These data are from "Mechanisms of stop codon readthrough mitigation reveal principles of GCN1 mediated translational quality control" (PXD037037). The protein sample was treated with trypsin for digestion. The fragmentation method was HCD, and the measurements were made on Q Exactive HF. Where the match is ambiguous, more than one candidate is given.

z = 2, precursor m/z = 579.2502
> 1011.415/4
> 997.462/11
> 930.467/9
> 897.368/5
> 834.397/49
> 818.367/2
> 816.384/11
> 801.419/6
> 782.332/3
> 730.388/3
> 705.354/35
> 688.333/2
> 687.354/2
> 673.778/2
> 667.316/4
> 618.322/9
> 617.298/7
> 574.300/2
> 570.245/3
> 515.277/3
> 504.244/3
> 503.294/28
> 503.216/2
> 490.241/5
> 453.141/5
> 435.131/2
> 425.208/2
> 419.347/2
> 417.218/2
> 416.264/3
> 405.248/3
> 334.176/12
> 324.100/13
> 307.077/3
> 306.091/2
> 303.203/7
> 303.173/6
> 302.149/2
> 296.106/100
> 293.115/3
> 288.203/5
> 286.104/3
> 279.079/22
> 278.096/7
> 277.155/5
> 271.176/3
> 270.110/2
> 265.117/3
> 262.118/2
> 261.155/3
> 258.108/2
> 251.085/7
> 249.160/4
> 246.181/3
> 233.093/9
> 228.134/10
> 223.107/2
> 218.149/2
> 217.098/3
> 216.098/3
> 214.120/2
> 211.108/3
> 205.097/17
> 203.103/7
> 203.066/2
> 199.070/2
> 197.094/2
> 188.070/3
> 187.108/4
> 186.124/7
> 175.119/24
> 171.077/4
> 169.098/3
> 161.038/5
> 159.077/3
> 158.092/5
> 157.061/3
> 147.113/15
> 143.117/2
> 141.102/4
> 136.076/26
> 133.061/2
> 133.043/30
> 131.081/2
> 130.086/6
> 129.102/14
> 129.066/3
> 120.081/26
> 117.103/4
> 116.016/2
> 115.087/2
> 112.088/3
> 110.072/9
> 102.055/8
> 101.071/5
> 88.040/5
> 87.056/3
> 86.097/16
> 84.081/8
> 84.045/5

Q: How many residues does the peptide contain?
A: 9 residues.

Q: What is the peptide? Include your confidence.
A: C(+57.02)YESDSQLR, probability 99%

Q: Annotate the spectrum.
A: a2+ at 296.11, y7+ at 834.40, y6+ at 705.35, a1+ at 133.04, y4+ at 503.29, Imm-Y at 136.08, y1+ at 175.12, Imm-L/I at 86.10, b2+ at 324.10, y7-H2O+ at 816.38, y8+ at 997.46, y5+ at 618.32, Imm-E at 102.06, y2+ at 288.20, Imm-Q at 101.07, y1-NH3+ at 158.09, b3+ at 453.14, Imm-D at 88.04, Imm-E-H2O at 84.05, y2-NH3+ at 271.18, int(YE-CO) at 265.12, int(SQ) at 216.10, precursor-H2O++ at 570.25, y3+ at 416.26, int(YE) at 293.12, Imm-R-NH3 at 112.09, b3-H2O+ at 435.13, int(SD) at 203.07, y6-NH3+ at 688.33, b2-H2O+ at 306.09

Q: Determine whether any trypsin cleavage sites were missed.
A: Zero.

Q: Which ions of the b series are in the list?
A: b2 and b3.

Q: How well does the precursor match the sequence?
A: Theoretical m/z 579.2482; mass error +3.4 ppm.